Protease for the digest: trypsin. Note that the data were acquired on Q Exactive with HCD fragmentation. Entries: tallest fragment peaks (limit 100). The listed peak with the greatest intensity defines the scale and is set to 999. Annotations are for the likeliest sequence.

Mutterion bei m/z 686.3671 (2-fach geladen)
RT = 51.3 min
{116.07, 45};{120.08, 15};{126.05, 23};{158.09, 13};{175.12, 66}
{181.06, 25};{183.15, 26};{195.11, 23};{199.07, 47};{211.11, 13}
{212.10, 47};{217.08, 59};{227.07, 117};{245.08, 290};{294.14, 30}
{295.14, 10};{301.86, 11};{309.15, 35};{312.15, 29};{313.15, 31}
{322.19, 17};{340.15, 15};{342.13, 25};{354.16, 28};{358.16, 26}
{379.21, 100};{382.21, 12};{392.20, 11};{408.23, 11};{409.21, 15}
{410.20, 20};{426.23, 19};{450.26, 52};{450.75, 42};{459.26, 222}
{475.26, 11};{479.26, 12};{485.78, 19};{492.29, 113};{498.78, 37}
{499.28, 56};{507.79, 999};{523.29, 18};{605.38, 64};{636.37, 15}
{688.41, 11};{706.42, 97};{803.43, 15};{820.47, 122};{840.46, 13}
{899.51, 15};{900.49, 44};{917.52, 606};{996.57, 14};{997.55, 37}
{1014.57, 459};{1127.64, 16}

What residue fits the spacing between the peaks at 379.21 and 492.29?
A difference of 113.08 is observed; it matches leucine or isoleucine (L/I), residue mass 113.08.

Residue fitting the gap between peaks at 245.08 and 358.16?
Peak-to-peak difference 113.08; matches leucine or isoleucine (L/I), residue mass 113.08.

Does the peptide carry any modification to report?
No, nothing to report.

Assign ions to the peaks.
[(175.12, "y1+ +R"), (322.19, "y2+ +F"), (379.21, "y3+ +G"), (492.29, "y4+ +L"), (605.38, "y5+ +L"), (706.42, "y6+ +T"), (820.47, "y7+ +N"), (917.52, "y8+ +P"), (459.26, "y8++"), (1014.57, "y9+ +P"), (507.79, "y9++"), (1127.64, "y10+ +L"), (245.08, "b2+ +ED"), (358.16, "b3+ +L"), (158.09, "y1-NH3+"), (475.26, "y4-NH3+"), (688.41, "y6-H2O+"), (803.43, "y7-NH3+"), (899.51, "y8-H2O+"), (900.49, "y8-NH3+"), (450.26, "y8-H2O++"), (450.75, "y8-NH3++"), (997.55, "y9-NH3+"), (498.78, "y9-H2O++"), (499.28, "y9-NH3++"), (227.07, "b2-H2O+"), (340.15, "b3-H2O+"), (217.08, "a2+"), (195.11, "internal-PP"), (212.10, "internal-PN"), (295.14, "internal-PNT-H2O"), (309.15, "internal-PPN"), (313.15, "internal-PNT"), (410.20, "internal-PPNT"), (426.23, "internal-PNTL"), (523.29, "internal-PPNTL"), (636.37, "internal-PPNTLL"), (120.08, "immonium F")]

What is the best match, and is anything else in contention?
1) EDLPPNTLLGFR [99%]